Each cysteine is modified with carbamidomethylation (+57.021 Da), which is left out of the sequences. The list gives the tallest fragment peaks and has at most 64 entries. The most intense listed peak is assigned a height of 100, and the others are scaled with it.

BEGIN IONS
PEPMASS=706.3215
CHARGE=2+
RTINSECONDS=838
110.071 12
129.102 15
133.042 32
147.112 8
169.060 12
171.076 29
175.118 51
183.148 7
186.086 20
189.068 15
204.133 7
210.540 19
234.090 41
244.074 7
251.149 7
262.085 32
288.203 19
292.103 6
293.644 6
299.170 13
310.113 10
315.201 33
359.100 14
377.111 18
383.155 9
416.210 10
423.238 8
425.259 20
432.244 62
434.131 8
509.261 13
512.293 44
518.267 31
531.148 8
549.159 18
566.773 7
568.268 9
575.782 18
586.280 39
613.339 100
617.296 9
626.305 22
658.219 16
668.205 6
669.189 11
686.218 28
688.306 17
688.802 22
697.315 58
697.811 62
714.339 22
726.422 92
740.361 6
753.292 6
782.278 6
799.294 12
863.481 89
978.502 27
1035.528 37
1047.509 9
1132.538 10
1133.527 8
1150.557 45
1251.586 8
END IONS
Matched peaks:
175.118: y1 +R
288.203: y2 +L
425.259: y3 +H
512.293: y4 +S
613.339: y5 +T
726.422: y6 +L
863.481: y7 +H
432.244: y7(2+)
978.502: y8 +N[+0.9840]
1035.528: y9 +G
518.267: y9(2+)
1150.557: y10 +D
575.782: y10(2+)
626.305: y11(2+) +T
262.085: b2 +CT
377.111: b3 +D
434.131: b4 +G
549.159: b5 +N[+0.9840]
686.218: b6 +H
799.294: b7 +L
423.238: y7-18(2+)
509.261: y9-18(2+)
1132.538: y10-18
1133.527: y10-17
566.773: y10-18(2+)
617.296: y11-18(2+)
244.074: b2-18
359.100: b3-18
531.148: b5-18
668.205: b6-18
669.189: b6-17
782.278: b7-17
133.042: a1
234.090: a2
658.219: a6
697.315: prec-18(2+)
697.811: prec-17(2+)
251.149: int(HL)
310.113: int(GN[+0.9840]H)
110.071: Imm-H
Top candidate: CTDGN[+0.9840]HLTSHLR
How sure: confident
Modified residues: deamidation on N5 | Elemental formula: C56H90N20O21S | Theoretical neutral mass: 1410.6310 Da | Error: -1.8 ppm | Cleavages seen: 11 of 11 | Residues whose order the peaks leave open: none

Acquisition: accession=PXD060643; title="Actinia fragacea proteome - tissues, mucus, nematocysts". Taxonomy: Actinia fragacea. Experimental condition: extract: SDT buffer protein extract, trypsin digest. Peptides were generated by digestion with trypsin. The mass spectrometer used for acquisition was Q Exactive HF.